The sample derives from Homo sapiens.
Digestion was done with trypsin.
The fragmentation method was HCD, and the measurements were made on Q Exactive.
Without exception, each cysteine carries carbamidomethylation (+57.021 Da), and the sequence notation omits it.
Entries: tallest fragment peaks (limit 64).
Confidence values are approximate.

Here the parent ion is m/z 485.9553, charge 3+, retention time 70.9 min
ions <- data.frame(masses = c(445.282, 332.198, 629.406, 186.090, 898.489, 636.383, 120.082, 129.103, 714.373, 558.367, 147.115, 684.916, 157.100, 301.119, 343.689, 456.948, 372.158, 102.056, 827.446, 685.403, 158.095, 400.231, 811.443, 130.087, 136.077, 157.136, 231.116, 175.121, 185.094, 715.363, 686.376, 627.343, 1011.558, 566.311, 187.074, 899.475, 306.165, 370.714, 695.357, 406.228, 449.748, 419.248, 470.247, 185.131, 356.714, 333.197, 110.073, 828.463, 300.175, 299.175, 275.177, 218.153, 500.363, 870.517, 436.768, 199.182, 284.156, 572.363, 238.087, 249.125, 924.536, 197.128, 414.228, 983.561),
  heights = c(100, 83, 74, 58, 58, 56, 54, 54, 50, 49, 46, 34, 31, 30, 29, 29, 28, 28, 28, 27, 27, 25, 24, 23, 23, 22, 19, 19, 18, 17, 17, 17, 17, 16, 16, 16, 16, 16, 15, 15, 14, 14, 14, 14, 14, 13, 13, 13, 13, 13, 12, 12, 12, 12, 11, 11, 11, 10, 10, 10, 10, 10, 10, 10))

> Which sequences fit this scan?
SPERPFLAILGGAK, probability 99%

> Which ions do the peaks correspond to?
Imm-E at 102.056, Imm-F at 120.082, y1-H2O+ at 129.103, y1-NH3+ at 130.087, y1+ at 147.115, a2+ at 157.100, int. LA-CO at 157.136, b2+ at 185.094, int. LA at 185.131, int. GGA at 186.090, y2+ at 218.153, y3+ at 275.177, b5++ at 284.156, int. LGGA at 299.175, y4+ at 332.198, b7++ at 414.228, y9-NH3++ at 436.768, y5+ at 445.282, b8++ at 449.748, b4+ at 470.247, y6+ at 558.367, y7+ at 629.406, y12++ at 636.383, y13++ at 684.916, b6+ at 714.373, b7+ at 827.446, b8+ at 898.489

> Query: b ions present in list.
b2, b4, b5, b6, b7 and b8.

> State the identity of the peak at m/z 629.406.
m/z 629.406 is labelled y7+, which refers to the last 7 residues (AILGGAK), charge 1+.